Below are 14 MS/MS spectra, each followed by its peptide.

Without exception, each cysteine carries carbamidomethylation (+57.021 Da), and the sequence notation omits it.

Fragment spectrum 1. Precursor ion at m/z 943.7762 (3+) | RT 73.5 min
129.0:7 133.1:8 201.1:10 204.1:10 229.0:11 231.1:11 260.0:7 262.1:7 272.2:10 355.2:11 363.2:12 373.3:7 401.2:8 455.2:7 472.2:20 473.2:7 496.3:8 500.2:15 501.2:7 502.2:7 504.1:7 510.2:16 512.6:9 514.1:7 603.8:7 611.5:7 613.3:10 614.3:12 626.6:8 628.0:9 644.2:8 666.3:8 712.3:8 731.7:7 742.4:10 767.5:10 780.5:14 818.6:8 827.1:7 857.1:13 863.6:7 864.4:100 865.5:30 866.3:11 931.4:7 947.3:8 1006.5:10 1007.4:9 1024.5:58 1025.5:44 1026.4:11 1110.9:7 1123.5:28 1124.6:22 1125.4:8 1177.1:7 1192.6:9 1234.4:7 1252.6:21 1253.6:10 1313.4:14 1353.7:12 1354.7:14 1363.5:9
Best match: VEDGVLESEFSGNLTEVCPTGVFTDK 99%
Calculated mass: 2828.3062 Da
Mass error: +0.2 ppm
Explained intensity: 61%
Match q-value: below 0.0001
Neutral mass: 2828.307 Da
Peak annotations: 129.0 y1-H2O; 201.1 a2; 229.0 b2; 262.1 y2; 363.2 y3; 401.2 b4; 472.2 a5; 500.2 b5; 510.2 y4; 613.3 b6; 666.3 y6; 742.4 b7; 767.5 y7; 780.5 b15-H2O++; 864.4 y8; 865.5 y8 13C; 1006.5 y9-H2O; 1024.5 y9; 1025.5 y9 13C; 1123.5 y10; 1124.6 y10 13C; 1192.6 b11; 1252.6 y11; 1253.6 y11 13C; 1353.7 y12; 1363.5 b13

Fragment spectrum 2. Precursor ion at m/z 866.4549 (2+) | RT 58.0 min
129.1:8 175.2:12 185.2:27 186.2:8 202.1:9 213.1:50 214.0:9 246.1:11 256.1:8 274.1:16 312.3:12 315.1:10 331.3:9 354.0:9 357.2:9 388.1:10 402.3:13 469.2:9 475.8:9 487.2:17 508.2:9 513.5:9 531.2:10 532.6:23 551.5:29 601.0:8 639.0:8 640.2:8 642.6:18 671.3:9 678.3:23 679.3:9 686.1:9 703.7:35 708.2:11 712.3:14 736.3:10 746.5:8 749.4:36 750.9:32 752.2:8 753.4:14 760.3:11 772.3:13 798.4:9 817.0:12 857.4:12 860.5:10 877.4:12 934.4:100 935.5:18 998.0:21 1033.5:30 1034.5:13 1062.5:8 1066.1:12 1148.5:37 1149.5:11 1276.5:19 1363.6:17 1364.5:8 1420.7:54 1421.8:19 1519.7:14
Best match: VLVGSQDVGQAFEQVR 99%
Calculated mass: 1730.8951 Da
Mass error: +0.1 ppm
Explained intensity: 60%
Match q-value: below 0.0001
Neutral mass: 1730.895 Da
Peak annotations: 175.2 y1; 185.2 a2; 213.1 b2; 256.1 y2-H2O; 274.1 y2; 312.3 b3; 402.3 y3; 531.2 y4; 639.0 y11++; 671.3 a7; 678.3 y5; 679.3 y5 13C; 749.4 y6; 760.3 y14++; 798.4 b8; 817.0 y15++; 857.4 precursor-H2O++; 860.5 y7-NH3; 877.4 y7; 934.4 y8; 935.5 y8 13C; 1033.5 y9; 1034.5 y9 13C; 1148.5 y10; 1149.5 y10 13C; 1276.5 y11; 1363.6 y12; 1364.5 y12 13C; 1420.7 y13; 1421.8 y13 13C; 1519.7 y14

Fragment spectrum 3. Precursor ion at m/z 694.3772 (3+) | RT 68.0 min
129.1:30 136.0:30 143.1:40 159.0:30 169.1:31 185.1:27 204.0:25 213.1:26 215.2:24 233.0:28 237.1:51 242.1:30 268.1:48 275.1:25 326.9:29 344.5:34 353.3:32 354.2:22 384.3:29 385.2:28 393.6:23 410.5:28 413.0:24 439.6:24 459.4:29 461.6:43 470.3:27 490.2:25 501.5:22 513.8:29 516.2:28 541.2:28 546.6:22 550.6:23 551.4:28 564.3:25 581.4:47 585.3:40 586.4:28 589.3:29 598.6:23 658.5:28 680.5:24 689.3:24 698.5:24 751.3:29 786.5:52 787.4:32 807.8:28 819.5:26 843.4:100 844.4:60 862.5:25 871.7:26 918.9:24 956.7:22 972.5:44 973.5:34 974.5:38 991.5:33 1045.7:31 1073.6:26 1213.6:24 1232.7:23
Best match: GLPVAIEAVSATEGPTEAIAGK 99%
Calculated mass: 2080.1052 Da
Mass error: +2.2 ppm
Explained intensity: 34%
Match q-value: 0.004
Neutral mass: 2080.110 Da
Peak annotations: 129.1 y1-H2O; 143.1 a2; 204.0 y2; 268.1 b3; 275.1 y3; 459.4 y5; 551.4 b6; 680.5 b7; 689.3 y7; 751.3 b8; 786.5 y8; 787.4 y8 13C; 843.4 y9; 844.4 y9 13C; 972.5 y10; 973.5 y10 13C; 1073.6 y11; 1213.6 y13-H2O

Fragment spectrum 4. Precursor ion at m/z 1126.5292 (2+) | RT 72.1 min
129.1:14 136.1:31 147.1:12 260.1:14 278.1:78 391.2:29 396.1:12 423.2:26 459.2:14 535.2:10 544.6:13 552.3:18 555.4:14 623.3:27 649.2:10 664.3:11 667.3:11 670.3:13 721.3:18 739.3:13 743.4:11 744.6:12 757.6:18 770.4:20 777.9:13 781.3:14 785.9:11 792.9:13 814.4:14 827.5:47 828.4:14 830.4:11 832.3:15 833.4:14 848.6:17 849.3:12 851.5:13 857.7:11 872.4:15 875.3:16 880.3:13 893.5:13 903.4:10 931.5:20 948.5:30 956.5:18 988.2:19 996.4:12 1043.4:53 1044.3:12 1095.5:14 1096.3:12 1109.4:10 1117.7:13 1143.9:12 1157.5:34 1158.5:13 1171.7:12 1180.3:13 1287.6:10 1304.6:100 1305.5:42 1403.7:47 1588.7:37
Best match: YNLSGEGQVFNSEGFAEYLK 99%
Calculated mass: 2251.0433 Da
Mass error: +0.2 ppm
Explained intensity: 66%
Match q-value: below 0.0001
Neutral mass: 2251.044 Da
Peak annotations: 129.1 y1-H2O; 147.1 y1; 260.1 b2-H2O or y2; 278.1 b2; 391.2 b3; 423.2 y3; 535.2 b5; 552.3 y4; 623.3 y5; 664.3 b6; 721.3 b7; 770.4 y6; 827.5 y7; 828.4 y7 13C; 832.3 b8-NH3; 849.3 b8; 931.5 b9-NH3 or y17++; 948.5 b9; 956.5 y8; 988.2 y18++; 1043.4 y9; 1044.3 y9 13C; 1095.5 b10; 1096.3 b10 13C; 1117.7 precursor-H2O++; 1157.5 y10; 1158.5 y10 13C; 1287.6 y11-NH3; 1304.6 y11; 1305.5 y11 13C; 1403.7 y12; 1588.7 y14

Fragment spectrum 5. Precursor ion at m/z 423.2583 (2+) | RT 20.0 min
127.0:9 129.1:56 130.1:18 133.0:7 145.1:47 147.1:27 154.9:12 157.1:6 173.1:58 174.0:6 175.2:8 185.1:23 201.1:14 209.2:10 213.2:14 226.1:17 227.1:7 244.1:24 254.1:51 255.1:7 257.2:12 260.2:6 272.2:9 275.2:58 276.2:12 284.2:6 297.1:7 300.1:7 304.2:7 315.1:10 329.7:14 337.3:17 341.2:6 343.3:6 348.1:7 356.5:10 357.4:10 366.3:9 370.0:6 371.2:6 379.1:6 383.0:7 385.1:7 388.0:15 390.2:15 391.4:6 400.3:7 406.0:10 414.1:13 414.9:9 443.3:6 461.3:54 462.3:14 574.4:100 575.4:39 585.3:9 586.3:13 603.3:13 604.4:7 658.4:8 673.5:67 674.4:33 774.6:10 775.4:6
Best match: ATVLADKK 99%
Calculated mass: 844.5018 Da
Mass error: +0.3 ppm
Explained intensity: 64%
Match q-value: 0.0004
Neutral mass: 844.502 Da
Peak annotations: 129.1 y1-H2O; 145.1 a2; 147.1 y1; 173.1 b2; 244.1 a3; 254.1 b3-H2O; 257.2 y2-H2O; 272.2 b3; 275.2 y2; 337.3 y6++; 388.0 y7++; 390.2 y3; 443.3 y4-H2O; 461.3 y4; 462.3 y4 13C; 574.4 y5; 575.4 y5 13C; 673.5 y6; 674.4 y6 13C; 774.6 y7; 775.4 y7 13C

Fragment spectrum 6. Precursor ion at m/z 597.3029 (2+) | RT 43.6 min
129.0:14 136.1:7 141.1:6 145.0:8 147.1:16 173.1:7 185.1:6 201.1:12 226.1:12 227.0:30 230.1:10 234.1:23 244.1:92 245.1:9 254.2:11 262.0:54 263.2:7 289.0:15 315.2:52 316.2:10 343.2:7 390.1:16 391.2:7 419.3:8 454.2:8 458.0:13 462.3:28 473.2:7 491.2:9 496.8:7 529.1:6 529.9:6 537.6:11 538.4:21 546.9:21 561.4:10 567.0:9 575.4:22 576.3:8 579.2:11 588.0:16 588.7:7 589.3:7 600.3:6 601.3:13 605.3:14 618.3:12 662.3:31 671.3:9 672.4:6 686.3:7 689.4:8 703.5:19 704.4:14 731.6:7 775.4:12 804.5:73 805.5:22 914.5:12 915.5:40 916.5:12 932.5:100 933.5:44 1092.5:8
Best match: TCQTQLFAPK 99%
Calculated mass: 1192.5910 Da
Mass error: +0.2 ppm
Explained intensity: 64%
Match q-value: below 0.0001
Neutral mass: 1192.591 Da
Peak annotations: 129.0 y1-H2O; 147.1 y1; 226.1 y2-H2O; 234.1 a2; 244.1 y2; 262.0 b2; 315.2 y3; 390.1 b3; 462.3 y4; 473.2 b4-H2O; 491.2 b4; 546.9 y9++; 575.4 y5; 576.3 y5 13C; 601.3 b5-H2O; 686.3 y6-NH3; 703.5 y6; 804.5 y7; 805.5 y7 13C; 914.5 y8-H2O; 915.5 y8-NH3; 916.5 y8-NH3 13C; 932.5 y8; 933.5 y8 13C; 1092.5 y9

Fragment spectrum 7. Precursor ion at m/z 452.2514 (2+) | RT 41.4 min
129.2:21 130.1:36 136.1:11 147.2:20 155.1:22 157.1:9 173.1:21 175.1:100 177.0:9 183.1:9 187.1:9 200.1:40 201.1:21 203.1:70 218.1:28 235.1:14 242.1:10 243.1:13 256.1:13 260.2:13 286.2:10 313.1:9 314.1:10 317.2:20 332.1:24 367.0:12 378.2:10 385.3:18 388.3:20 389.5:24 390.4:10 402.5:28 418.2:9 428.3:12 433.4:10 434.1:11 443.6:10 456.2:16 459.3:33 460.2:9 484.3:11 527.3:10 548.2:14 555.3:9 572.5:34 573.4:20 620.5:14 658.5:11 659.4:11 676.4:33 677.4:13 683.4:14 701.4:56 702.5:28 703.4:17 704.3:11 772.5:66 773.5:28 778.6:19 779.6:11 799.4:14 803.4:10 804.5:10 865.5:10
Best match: MAELAAVAK 99%
Calculated mass: 902.4895 Da
Mass error: -1.4 ppm
Explained intensity: 52%
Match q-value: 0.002
Neutral mass: 902.488 Da
Peak annotations: 129.2 y1-H2O; 130.1 y1-NH3; 147.2 y1; 175.1 a2; 200.1 y2-H2O; 203.1 b2; 218.1 y2; 314.1 b3-H2O; 317.2 y3; 332.1 b3; 388.3 y4; 459.3 y5; 460.2 y5 13C; 572.5 y6; 683.4 y7-H2O; 701.4 y7; 702.5 y7 13C; 772.5 y8; 773.5 y8 13C

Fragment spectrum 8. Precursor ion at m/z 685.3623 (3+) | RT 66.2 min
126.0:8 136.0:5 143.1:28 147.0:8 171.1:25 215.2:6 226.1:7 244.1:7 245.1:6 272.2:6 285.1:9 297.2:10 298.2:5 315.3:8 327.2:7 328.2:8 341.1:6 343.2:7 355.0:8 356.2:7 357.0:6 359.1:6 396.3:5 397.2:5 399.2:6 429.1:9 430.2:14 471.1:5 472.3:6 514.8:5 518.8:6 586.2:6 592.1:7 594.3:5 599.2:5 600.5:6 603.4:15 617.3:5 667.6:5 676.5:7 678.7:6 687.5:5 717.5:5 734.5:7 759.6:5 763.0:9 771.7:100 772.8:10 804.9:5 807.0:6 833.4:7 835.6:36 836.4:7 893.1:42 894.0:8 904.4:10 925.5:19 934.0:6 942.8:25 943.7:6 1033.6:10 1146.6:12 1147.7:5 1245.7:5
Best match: AVVDGAPAQVLEAVSKDAADK 99%
Calculated mass: 2053.0691 Da
Mass error: -2.0 ppm
Explained intensity: 52%
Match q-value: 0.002
Neutral mass: 2053.065 Da
Peak annotations: 143.1 a2; 147.0 y1; 171.1 b2; 244.1 y2-H2O; 315.3 y3-H2O or y6-H2O++; 687.5 y13++; 734.5 y7; 771.7 y15++; 807.0 y16++; 833.4 y8; 835.6 y17++; 893.1 y18++; 904.4 y9; 942.8 y19++; 1033.6 y10; 1146.6 y11; 1147.7 y11 13C; 1245.7 y12

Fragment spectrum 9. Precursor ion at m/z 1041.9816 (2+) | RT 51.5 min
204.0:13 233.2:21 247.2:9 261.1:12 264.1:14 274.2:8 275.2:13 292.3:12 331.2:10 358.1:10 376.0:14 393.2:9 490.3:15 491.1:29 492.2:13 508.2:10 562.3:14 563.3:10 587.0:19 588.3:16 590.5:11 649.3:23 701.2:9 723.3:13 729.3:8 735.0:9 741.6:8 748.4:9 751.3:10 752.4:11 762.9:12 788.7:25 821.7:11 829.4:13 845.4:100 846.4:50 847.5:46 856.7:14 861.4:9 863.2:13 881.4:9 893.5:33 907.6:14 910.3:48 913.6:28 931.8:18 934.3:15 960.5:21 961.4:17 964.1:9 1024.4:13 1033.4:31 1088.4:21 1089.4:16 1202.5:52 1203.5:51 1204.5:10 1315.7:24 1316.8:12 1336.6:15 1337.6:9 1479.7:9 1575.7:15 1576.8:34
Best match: QYTDPYLNQDPVSAGCVR 99%
Calculated mass: 2081.9477 Da
Mass error: +0.5 ppm
Explained intensity: 44%
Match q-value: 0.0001
Neutral mass: 2081.949 Da
Peak annotations: 264.1 a2; 274.2 y2; 275.2 b2-NH3; 292.3 b2; 376.0 b3-NH3; 393.2 b3; 490.3 b4-H2O; 491.1 b4-NH3 or y4; 508.2 b4; 562.3 y5; 649.3 y6; 748.4 y7; 751.3 b6-NH3; 845.4 y8; 846.4 y8 13C; 881.4 b7; 960.5 y9; 1033.4 precursor-H2O++; 1088.4 y10; 1089.4 y10 13C; 1202.5 y11; 1315.7 y12; 1316.8 y12 13C; 1575.7 y14

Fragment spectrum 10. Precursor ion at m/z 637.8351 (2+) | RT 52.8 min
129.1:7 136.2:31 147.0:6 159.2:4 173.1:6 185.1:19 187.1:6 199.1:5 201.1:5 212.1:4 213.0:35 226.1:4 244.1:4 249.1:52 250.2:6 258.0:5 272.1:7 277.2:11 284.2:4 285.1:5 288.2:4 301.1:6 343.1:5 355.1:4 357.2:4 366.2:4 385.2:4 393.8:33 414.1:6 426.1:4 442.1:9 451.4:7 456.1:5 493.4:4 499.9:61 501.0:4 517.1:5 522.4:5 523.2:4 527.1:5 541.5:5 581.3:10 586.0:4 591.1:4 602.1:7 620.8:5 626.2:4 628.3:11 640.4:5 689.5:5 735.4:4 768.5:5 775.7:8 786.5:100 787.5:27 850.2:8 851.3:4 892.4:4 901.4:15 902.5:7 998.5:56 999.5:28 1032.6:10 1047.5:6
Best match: LYPDPNSDLLK 99%
Calculated mass: 1273.6554 Da
Mass error: +0.2 ppm
Explained intensity: 60%
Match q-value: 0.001
Neutral mass: 1273.656 Da
Peak annotations: 129.1 y1-H2O; 136.2 imm Y; 147.0 y1; 249.1 a2; 277.2 b2; 288.2 y5++; 393.8 y7++; 499.9 y9++; 581.3 y10++; 689.5 y6; 768.5 y7-H2O; 786.5 y7; 787.5 y7 13C; 901.4 y8; 998.5 y9; 999.5 y9 13C

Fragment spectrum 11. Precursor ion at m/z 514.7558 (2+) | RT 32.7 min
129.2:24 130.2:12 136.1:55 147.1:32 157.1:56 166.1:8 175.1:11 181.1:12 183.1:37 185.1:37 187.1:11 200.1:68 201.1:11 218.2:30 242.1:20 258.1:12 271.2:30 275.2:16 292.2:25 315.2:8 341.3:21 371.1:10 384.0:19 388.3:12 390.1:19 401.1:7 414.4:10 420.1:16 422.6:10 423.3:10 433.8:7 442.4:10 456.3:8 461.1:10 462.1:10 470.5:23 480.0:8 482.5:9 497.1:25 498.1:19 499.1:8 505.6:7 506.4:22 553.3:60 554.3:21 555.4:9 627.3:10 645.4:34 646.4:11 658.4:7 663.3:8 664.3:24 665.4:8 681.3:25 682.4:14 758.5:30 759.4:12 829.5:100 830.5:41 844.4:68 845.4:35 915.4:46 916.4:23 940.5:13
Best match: LAYQYGDAK 99%
Calculated mass: 1027.4975 Da
Mass error: -0.4 ppm
Explained intensity: 49%
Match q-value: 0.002
Neutral mass: 1027.497 Da
Peak annotations: 129.2 y1-H2O; 136.1 imm Y; 147.1 y1; 157.1 a2; 185.1 b2; 200.1 y2-H2O; 218.2 y2; 315.2 y3-H2O; 341.3 y6++; 390.1 y4; 505.6 precursor-H2O++; 553.3 y5; 554.3 y5 13C; 663.3 y6-H2O; 664.3 y6-NH3; 665.4 y6-NH3 13C; 681.3 y6; 682.4 y6 13C; 844.4 y7; 845.4 y7 13C; 915.4 y8; 916.4 y8 13C

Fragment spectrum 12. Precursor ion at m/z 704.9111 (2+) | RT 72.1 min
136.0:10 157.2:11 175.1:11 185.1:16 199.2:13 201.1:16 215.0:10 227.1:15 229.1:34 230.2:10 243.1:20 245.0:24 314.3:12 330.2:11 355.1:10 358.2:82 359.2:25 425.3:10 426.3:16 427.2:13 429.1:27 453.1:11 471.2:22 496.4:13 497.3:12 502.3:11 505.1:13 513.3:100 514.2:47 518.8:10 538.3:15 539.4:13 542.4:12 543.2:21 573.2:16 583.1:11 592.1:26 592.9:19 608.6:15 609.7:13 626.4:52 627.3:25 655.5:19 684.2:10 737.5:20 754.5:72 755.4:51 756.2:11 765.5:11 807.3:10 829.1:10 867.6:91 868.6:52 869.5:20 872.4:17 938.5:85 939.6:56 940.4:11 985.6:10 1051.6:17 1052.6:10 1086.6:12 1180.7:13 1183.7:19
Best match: LDELALQLPQLR 99%
Calculated mass: 1407.8086 Da
Mass error: -0.7 ppm
Explained intensity: 54%
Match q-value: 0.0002
Neutral mass: 1407.808 Da
Peak annotations: 157.2 y1-H2O; 175.1 y1; 201.1 a2; 229.1 b2; 330.2 a3; 358.2 b3; 359.2 b3 13C; 471.2 b4; 513.3 y4; 542.4 b5; 626.4 y5; 627.3 y5 13C; 754.5 y6; 765.5 b7-H2O; 867.6 y7; 868.6 y7 13C; 938.5 y8; 939.6 y8 13C; 1051.6 y9; 1052.6 y9 13C; 1180.7 y10

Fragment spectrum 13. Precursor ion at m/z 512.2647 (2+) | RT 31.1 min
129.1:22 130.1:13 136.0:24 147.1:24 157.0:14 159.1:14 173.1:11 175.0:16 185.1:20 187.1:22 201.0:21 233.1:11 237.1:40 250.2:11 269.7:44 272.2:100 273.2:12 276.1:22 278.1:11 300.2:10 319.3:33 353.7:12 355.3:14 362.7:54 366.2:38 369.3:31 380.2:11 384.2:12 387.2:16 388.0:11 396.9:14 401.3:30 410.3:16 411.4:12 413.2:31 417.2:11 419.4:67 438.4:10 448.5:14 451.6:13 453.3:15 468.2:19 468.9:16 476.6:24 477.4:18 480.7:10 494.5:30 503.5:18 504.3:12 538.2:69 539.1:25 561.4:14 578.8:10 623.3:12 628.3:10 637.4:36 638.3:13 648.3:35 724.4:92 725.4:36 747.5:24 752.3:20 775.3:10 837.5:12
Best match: ADISVHEPR 99%
Calculated mass: 1022.5145 Da
Mass error: +0.3 ppm
Explained intensity: 50%
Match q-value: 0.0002
Neutral mass: 1022.515 Da
Peak annotations: 159.1 a2; 175.0 y1; 187.1 b2; 269.7 y4++; 272.2 y2 or a3; 300.2 b3; 319.3 y5++; 362.7 y6++; 384.2 y3-NH3; 387.2 b4; 401.3 y3; 419.4 y7++; 503.5 precursor-H2O++; 538.2 y4; 539.1 y4 13C; 623.3 b6; 637.4 y5; 638.3 y5 13C; 724.4 y6; 725.4 y6 13C; 752.3 b7; 837.5 y7

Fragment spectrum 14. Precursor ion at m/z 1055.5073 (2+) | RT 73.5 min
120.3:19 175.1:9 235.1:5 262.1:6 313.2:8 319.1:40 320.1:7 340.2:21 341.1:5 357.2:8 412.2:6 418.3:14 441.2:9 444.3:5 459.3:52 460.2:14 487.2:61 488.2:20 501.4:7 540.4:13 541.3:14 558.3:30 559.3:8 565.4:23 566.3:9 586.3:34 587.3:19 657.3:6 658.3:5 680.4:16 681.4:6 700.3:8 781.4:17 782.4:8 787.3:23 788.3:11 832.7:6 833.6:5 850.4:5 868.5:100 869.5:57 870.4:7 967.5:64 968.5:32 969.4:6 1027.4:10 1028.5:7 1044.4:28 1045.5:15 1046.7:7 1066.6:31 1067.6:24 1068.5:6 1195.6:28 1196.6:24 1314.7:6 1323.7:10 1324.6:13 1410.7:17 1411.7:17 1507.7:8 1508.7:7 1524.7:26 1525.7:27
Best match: (pyro)-QIDFVNSQEVVSTDFVGSR 99%
Calculated mass: 2109.0015 Da
Mass error: -0.7 ppm
Explained intensity: 83%
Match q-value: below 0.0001
Neutral mass: 2109.000 Da
Peak annotations: 120.3 imm F; 175.1 y1; 262.1 y2; 319.1 y3; 340.2 b3; 418.3 y4; 459.3 a4; 487.2 b4; 488.2 b4 13C; 558.3 a5; 565.4 y5; 566.3 y5 13C; 586.3 b5; 680.4 y6; 681.4 y6 13C; 700.3 b6; 781.4 y7; 782.4 y7 13C; 787.3 b7; 788.3 b7 13C; 850.4 y8-H2O; 868.5 y8; 869.5 y8 13C; 967.5 y9; 968.5 y9 13C; 1027.4 b9-NH3; 1028.5 b9-NH3 13C; 1044.4 b9; 1045.5 b9 13C; 1066.6 y10; 1067.6 y10 13C; 1195.6 y11; 1196.6 y11 13C; 1323.7 y12; 1410.7 y13; 1411.7 y13 13C; 1507.7 y14-NH3; 1508.7 y14-NH3 13C; 1524.7 y14; 1525.7 y14 13C

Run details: The digest was prepared with trypsin. The spectra come from Orbitrap Fusion, and fragmentation was by HCD. MS2 resolution: low (0.5 m/z tolerance).